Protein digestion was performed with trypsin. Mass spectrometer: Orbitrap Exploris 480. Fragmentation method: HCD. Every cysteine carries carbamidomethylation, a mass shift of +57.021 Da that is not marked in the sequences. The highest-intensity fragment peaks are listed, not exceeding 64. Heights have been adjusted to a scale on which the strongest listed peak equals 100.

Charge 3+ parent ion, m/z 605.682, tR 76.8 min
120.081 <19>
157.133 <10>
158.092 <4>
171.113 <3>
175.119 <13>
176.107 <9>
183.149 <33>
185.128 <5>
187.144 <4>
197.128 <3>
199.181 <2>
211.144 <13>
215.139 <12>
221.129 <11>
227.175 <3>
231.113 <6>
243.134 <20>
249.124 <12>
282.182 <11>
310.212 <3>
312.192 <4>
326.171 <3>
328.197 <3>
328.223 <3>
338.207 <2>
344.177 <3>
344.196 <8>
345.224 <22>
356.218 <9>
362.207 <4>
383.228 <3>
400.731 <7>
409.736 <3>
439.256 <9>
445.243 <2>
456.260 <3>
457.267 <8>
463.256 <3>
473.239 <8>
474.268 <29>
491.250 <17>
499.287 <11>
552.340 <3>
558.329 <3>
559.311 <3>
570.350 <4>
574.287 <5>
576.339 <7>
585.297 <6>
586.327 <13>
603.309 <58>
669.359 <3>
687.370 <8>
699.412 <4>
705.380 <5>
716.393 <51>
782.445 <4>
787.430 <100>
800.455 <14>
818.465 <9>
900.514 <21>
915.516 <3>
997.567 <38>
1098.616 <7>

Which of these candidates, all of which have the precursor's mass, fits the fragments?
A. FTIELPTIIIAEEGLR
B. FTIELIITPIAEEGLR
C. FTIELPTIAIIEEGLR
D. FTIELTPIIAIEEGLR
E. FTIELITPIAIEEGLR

Candidate E, FTIELITPIAIEEGLR. Matched b and y ions per candidate: 10 for A, 9 for B, 10 for C, 12 for D and 15 for E.

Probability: 0.99
Ions assigned: {"120.081": "F immonium", "157.133": "IA-CO internal", "158.092": "y1-NH3", "171.113": "GL internal", "175.119": "y1", "183.149": "PI-CO internal", "185.128": "IA internal", "187.144": "TI-CO internal", "197.128": "TI-H2O internal", "199.181": "LI-CO internal", "211.144": "PI internal", "215.139": "TI internal", "221.129": "a2", "227.175": "LI internal", "231.113": "b2-H2O", "243.134": "IE internal", "249.124": "b2", "282.182": "PIA internal", "310.212": "LIT-H2O internal", "312.192": "ITP internal", "328.197": "y3-NH3", "328.223": "LIT internal", "338.207": "IEL-H2O internal", "344.196": "b3-H2O", "345.224": "y3", "356.218": "IEL internal", "362.207": "b3", "383.228": "TPIA internal", "456.260": "y4-H2O", "457.267": "TIEL internal", "463.256": "a4", "473.239": "b4-H2O", "474.268": "y4", "491.250": "b4", "499.287": "y9 2+", "585.297": "y5-H2O", "586.327": "b5-H2O", "603.309": "y5", "699.412": "b6-H2O", "716.393": "y6", "787.430": "y7", "800.455": "b7-H2O", "818.465": "b7", "900.514": "y8", "915.516": "b8", "997.567": "y9", "1098.616": "y10"}